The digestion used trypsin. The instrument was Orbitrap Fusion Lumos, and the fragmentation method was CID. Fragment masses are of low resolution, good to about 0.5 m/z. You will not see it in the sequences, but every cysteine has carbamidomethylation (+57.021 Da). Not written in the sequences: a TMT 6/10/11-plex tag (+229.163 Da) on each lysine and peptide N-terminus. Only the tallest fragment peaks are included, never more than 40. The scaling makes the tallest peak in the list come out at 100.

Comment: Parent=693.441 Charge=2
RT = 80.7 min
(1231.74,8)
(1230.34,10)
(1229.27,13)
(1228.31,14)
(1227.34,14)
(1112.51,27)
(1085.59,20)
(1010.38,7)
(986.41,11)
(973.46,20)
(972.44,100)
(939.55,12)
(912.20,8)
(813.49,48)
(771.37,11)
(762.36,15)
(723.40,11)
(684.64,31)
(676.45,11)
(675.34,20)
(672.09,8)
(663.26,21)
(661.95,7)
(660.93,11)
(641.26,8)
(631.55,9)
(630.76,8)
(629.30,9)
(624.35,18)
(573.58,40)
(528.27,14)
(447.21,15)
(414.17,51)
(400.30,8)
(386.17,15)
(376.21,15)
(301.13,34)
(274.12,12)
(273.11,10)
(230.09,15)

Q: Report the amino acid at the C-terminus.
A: Residue: lysine (K).

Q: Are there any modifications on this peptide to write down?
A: No, none to report.

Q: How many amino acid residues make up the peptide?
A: Its length is 9 residues.

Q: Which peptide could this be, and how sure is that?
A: ALPIVSEAK
Confidence: confident

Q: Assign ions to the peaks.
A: [(376.21, "y1 +K"), (447.21, "y2 +A"), (663.26, "y4 +SE"), (762.36, "y5 +V"), (972.44, "y7 +PI"), (1085.59, "y8 +L"), (301.13, "b1 +A"), (414.17, "b2 +L"), (624.35, "b4 +PI"), (723.40, "b5 +V"), (939.55, "b7 +SE"), (1010.38, "b8 +A"), (273.11, "a1"), (386.17, "a2"), (684.64, "parent-H2O++"), (973.46, "y7 iso1")]

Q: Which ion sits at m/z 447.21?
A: The ion y2 accounts for m/z 447.21: the last 2 residues (AK), charge 1+.

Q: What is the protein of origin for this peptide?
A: Chymotrypsinogen B (Ctrb1, Q9CR35), residues 177 to 185.

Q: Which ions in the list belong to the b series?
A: b1, b2, b4, b5, b7 and b8.